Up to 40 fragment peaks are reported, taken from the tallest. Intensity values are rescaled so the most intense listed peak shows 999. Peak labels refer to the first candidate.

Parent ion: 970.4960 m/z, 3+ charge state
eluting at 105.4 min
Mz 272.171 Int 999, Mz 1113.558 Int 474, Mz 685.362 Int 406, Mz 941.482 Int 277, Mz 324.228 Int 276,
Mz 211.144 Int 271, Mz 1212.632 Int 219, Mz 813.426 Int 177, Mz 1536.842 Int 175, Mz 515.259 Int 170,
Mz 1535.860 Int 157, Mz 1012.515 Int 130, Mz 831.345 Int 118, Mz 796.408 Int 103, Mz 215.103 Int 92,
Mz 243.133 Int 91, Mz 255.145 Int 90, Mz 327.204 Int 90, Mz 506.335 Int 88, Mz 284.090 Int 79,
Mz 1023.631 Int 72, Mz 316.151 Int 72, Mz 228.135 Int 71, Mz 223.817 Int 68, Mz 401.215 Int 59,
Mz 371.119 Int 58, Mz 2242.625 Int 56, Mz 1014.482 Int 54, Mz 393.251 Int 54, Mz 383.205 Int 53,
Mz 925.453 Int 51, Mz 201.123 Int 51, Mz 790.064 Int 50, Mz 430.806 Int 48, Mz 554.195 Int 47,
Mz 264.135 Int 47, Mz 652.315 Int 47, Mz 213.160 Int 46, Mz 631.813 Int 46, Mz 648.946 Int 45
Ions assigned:
| m/z | ion |
|---|---|
| 272.17 | y2 +PR |
| 401.22 | y3 +E |
| 515.26 | y4 +N |
| 685.36 | y6 +GL |
| 813.43 | y7 +Q |
| 941.48 | y8 +Q |
| 1012.52 | y9 +A |
| 1113.56 | y10 +T |
| 1212.63 | y11 +V |
| 1535.86 | y14 +PLL |
| 215.10 | b2 +DV |
| 831.35 | b8 |
| 255.15 | y2-NH3 |
| 383.21 | y3-H2O |
| 796.41 | y7-NH3 |
| 316.15 | a3 |
| 201.12 | internal SL |
| 211.14 | internal LP |
| 213.16 | internal VI |
| 228.14 | internal LN |
| 243.13 | internal IE |
| 324.23 | internal LPL |
Call: DVEGDSEVIETSLPLLVTAQQGLNEPR (confidence 90%)
Calculated mass: 2908.4666 Da; Precursor error: -0.1 ppm; Share of listed intensity explained: 79%; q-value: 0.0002; Protein: Electron transfer flavoprotein subunit beta (BG04_1722, A0A0B6AL16); Neutral mass: 2908.466 Da; Residues the ladder does not order: D1-V2, E3-V8, I9-L13, P14-L16, G22-L23, P26-R27

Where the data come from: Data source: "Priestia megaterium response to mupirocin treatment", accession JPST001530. Organism of origin: Priestia megaterium NBRC 15308 = ATCC 14581. Proteins were proteolysed with trypsin. Instrument used: Q Exactive.